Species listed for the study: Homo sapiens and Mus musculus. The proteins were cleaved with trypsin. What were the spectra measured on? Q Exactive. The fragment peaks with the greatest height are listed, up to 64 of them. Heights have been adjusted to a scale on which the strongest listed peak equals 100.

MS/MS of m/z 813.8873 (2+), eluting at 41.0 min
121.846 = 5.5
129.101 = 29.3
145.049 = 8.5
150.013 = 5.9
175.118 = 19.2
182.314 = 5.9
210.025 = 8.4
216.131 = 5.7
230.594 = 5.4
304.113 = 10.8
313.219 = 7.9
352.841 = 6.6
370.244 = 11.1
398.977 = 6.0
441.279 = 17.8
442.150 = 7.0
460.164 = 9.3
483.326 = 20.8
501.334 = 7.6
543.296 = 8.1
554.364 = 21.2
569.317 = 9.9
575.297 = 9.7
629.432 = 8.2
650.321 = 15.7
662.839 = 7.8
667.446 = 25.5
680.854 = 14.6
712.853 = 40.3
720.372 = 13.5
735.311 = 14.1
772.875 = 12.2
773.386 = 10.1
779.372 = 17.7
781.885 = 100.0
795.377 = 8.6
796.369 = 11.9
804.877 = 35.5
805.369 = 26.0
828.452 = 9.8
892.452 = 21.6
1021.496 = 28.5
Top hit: SDTSSKEIEEAM[+15.9949]KR, probability 99%
Formula: C64H111N19O28S | Monoisotopic mass: 1625.7567 Da | Share of listed intensity explained: 57% | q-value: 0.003 | Measured neutral mass: 1625.760 Da
Peak assignments:
y1: 175.118
y5: 650.321
y6: 779.372
y7: 892.452
y8: 1021.496
y9++: 575.297
y12++: 712.853
b3: 304.113
b7: 735.311
y7-CH4SO: 828.452
y9-CH4SO++: 543.296
y12-CH4SO++: 680.854
b5-H2O: 460.164
prec-CH4SO++: 781.885
prec-H2O++: 804.877
prec-NH3++: 805.369